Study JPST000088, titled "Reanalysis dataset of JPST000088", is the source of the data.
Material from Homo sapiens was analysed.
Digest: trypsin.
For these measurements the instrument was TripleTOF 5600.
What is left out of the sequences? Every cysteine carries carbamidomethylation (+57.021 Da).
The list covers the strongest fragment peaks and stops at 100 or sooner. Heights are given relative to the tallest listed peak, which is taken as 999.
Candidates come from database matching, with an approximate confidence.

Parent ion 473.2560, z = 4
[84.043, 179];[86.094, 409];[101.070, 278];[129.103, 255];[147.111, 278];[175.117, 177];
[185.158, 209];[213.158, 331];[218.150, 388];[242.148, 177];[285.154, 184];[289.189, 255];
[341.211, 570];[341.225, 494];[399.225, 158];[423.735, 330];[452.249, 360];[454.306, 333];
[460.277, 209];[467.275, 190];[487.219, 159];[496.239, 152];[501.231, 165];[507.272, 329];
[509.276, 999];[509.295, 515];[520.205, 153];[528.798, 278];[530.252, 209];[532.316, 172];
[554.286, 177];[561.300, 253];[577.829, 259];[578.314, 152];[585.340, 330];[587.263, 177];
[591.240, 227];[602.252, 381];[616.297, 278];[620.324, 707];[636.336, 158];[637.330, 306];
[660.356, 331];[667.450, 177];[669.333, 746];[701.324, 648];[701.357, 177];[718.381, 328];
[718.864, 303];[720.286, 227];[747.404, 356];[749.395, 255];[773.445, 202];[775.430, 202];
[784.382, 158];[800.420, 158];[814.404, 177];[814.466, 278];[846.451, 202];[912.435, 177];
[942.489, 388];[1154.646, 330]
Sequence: VLQIVTNRDDVQGYAAK - 0.90
Modifications: none
Error: -3.1 ppm
Share of listed intensity explained: 32%
Bonds covered: 10 of 16
Source protein: AP-2 complex subunit alpha-1 (AP2A1, O95782)
Protein positions: 465-481
Taxon: Homo sapiens
Identified fragments:
147.111	y1+ +K
218.150	y2+ +A
289.189	y3+ +A
452.249	y4+ +Y
509.276	y5+ +G
637.330	y6+ +Q
669.333	y12++
718.864	y13++ +V
213.158	b2+ +VL
341.225	b3+ +Q
454.306	b4+ +I
129.103	y1-H2O+
86.094	L/I immonium
101.070	Q immonium